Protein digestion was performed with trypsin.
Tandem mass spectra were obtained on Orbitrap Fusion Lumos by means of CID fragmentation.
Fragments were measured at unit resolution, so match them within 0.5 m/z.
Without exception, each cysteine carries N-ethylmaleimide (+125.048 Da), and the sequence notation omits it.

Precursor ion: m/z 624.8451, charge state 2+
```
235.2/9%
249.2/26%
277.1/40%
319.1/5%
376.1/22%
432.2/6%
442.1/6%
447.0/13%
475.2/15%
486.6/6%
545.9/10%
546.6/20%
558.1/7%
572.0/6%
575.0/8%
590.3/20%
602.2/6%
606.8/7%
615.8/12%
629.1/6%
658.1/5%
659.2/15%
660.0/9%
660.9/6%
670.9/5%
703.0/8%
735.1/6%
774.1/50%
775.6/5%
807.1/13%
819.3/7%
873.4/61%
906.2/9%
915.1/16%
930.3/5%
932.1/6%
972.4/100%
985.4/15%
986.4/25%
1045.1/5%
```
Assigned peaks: a2 = 249.2; b2 = 277.1; y3 = 319.1; b3 = 376.1; y4 = 432.2; a4 = 447.0; b4 = 475.2; y9++ = 486.6; y5 = 545.9; b5-H2O = 572.0; b5 = 590.3; precursor-H2O++ = 615.8; y6 = 659.2; y6 isotope = 660.0; y7 = 774.1; y8 = 873.4; b8 = 930.3; y9 = 972.4
Likeliest peptide: IYVVDLNIDGK 99%
Mods: none
Monoisotopic mass: 1247.6762 Da
Precursor mass error: -0.4 ppm
Intensity explained: 68%
Cleavages seen: 7 of 10
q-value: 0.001
Observed mass: 1247.676 Da
Specificity: one end was not made by the enzyme